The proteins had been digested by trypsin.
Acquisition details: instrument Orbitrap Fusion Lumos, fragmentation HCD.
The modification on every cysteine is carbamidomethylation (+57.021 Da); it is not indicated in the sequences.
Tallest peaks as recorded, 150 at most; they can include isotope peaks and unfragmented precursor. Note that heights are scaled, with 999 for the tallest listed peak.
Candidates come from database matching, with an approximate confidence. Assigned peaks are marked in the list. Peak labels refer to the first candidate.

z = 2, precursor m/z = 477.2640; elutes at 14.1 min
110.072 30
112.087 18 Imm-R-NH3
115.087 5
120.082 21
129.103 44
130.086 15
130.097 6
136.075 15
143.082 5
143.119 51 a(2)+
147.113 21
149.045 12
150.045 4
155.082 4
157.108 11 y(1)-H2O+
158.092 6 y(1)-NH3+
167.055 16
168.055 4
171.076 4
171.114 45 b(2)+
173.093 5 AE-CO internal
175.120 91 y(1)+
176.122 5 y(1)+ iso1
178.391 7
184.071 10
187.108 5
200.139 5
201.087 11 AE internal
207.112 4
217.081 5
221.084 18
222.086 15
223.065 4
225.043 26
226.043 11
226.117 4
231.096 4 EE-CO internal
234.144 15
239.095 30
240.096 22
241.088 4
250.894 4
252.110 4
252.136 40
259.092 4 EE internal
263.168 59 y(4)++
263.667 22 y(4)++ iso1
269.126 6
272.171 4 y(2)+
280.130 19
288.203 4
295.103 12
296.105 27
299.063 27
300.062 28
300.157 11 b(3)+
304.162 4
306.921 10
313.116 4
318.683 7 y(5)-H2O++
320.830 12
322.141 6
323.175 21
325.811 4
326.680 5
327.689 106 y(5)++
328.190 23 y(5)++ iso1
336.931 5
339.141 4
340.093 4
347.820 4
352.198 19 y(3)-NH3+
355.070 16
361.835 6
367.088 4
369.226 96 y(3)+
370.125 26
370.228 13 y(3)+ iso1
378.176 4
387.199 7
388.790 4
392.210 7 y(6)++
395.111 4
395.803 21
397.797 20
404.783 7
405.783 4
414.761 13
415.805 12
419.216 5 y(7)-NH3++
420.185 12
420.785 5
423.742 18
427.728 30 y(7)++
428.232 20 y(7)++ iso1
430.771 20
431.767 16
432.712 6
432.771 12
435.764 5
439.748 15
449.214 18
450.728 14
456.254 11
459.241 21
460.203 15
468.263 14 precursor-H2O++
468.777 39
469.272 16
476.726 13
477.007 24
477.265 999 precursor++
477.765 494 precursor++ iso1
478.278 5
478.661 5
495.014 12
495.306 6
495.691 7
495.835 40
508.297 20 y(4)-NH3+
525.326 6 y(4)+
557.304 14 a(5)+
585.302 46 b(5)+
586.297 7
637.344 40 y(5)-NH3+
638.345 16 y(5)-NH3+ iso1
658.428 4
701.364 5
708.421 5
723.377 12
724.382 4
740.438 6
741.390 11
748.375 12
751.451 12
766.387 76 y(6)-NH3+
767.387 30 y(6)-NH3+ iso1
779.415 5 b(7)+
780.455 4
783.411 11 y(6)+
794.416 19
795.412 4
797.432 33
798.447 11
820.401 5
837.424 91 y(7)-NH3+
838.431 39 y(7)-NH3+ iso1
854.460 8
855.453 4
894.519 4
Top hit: VAEERPPR - confident
PTMs: none; Elemental formula: C40H68N14O13; Intensity explained: 66%; Bond coverage: 7 of 7; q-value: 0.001; Measured neutral mass: 952.513 Da; Peptide ends: one end was not made by the enzyme